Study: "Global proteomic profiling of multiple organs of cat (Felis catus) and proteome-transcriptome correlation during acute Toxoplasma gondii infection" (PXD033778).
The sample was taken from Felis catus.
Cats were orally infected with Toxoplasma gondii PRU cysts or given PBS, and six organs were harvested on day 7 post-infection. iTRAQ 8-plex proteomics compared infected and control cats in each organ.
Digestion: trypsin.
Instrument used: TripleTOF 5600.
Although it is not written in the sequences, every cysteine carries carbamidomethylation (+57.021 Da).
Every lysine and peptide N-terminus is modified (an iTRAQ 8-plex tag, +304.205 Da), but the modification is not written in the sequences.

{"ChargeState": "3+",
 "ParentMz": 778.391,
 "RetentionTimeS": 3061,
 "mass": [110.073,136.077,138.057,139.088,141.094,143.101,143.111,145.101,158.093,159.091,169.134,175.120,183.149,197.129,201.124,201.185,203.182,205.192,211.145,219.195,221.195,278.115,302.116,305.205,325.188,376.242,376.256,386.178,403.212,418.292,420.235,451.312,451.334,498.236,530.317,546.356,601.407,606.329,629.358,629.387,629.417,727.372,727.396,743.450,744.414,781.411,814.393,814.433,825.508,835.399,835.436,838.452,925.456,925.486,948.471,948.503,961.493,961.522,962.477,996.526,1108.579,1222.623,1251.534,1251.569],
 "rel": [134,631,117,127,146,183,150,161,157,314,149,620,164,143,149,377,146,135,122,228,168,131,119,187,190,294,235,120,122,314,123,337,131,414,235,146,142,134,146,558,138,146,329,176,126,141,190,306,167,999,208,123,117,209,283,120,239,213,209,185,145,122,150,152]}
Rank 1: ATENDIYNFFSPLNPMR
Estimated confidence: probable
Could also be: none in contention
Theoretical neutral mass: 2332.1465 Da | Intensity explained: 32% | Backbone bonds with an ion: 11 of 16 | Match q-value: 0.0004 | Measured neutral mass: 2332.151 Da | Order not shown by the fragments: T2-E3, N4-D5, P12-N14, P15-M16
Peak annotations:
Imm-Y	136.08
y1-NH3	158.09
y1	175.12
int. PLN	325.19
b1	376.26
y3	403.21
b3	606.33
y6	727.40
y7	814.43
b5	835.40
b6	948.50
y8	961.49
y9	1108.58
y10	1222.62